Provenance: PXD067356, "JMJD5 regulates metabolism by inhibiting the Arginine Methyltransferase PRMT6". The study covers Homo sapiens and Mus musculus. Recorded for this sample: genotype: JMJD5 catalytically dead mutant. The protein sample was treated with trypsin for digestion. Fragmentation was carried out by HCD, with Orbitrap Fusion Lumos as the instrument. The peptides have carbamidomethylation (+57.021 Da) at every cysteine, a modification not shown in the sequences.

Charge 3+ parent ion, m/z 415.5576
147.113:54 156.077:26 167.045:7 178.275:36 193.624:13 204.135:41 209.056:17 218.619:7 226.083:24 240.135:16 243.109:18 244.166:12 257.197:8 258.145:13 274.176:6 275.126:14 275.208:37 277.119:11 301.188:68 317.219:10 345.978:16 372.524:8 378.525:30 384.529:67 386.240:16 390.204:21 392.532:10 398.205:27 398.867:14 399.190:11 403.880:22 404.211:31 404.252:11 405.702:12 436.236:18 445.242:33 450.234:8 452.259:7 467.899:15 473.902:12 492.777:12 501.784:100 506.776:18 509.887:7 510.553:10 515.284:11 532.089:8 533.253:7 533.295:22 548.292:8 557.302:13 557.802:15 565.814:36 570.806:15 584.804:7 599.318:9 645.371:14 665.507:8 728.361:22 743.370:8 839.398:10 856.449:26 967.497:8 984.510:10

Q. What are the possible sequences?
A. NQLRAEEEKK - 0.99

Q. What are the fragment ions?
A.
147.113 y1
193.624 y3-H2O++
226.083 b2-NH3
243.109 b2
257.197 y2-H2O
258.145 y4-H2O++
275.208 y2
386.240 y3-H2O
404.252 y3
436.236 y7-H2O++
445.242 y7++
492.777 y8-H2O++
501.784 y8++
515.284 y4-H2O
533.295 y4
557.302 y9-NH3++
557.802 y9-NH3++ isotope
565.814 y9++

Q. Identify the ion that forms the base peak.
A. Ion y8++ is the peak at m/z 501.784: the last 8 residues (LRAEEEKK), charge 2+.

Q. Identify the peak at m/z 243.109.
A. That peak, m/z 243.109, is b2: the first 2 residues (NQ), charge 1+.

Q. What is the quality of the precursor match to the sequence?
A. Theory gives m/z 415.5580; the error is then -0.9 ppm.